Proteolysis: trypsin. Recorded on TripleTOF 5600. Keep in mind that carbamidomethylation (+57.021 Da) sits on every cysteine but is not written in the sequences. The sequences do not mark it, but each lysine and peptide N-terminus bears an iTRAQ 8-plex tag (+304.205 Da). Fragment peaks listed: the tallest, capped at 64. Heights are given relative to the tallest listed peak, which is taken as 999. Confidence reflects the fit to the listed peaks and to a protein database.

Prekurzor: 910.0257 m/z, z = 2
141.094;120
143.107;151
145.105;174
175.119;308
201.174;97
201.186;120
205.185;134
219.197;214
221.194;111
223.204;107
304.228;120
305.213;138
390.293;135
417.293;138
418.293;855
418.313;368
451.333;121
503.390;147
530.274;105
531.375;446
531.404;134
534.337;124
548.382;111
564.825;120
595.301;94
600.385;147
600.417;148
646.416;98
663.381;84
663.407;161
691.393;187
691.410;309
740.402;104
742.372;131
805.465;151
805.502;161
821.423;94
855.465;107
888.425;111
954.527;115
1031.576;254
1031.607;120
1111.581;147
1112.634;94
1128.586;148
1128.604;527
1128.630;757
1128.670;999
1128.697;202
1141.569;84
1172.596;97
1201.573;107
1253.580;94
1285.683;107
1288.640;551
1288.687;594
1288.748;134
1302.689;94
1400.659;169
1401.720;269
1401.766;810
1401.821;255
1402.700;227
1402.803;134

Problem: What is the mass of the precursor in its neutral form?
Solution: M = (m/z − 1.00728) × 2 = 1818.037 Da.

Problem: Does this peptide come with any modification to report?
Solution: Modifications to report: none.

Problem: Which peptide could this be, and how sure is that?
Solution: LLCPPETGLFLVR
Confidence: almost certain, 99%
Also possible: none

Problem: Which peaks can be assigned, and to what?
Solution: 418.293 b1+; 1401.766 y12+; 1128.630 y10+; 1288.687 y11+; 531.375 b2+; 691.410 b3+; 175.119 y1+; 1031.576 y9+; 663.407 a3+; 805.502 y7+; 503.390 a2+; 305.213 tag ion; 534.337 y4+; 564.825 y10++

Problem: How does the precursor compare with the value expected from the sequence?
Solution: theoretical_mz=910.0263; error=-0.7 ppm.

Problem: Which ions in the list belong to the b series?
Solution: b1, b2 and b3.

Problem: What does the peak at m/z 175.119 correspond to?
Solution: Assignment for m/z 175.119: y1+, i.e. the last residue (R), charge 1+.

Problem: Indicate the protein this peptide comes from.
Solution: Tyrosine-protein kinase (CSK, A0ABI8A1D8), residues 95 to 107.